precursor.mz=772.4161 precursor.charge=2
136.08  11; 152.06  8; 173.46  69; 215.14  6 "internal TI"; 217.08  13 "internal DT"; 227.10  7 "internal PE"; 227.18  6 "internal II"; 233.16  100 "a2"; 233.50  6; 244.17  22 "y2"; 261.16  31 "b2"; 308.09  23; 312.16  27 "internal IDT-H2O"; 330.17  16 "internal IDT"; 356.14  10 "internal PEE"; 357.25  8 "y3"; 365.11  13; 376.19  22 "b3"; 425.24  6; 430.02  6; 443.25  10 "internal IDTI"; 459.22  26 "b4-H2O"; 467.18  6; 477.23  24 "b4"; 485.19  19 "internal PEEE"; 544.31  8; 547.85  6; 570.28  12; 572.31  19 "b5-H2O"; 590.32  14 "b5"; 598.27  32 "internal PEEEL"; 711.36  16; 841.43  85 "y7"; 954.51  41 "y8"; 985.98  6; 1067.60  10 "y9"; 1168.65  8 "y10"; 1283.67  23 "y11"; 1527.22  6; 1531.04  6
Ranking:
- FIDTIIPEEELPK, probability 99%
PTMs: none
Formula: C72H114N14O23
Precursor error: -0.3 ppm
Explained intensity: 74%
Bonds covered: 7 of 12

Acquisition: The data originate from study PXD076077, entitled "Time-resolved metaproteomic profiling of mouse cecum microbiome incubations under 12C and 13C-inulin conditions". Proteins were digested with trypsin. Acquisition: HCD on Orbitrap Fusion.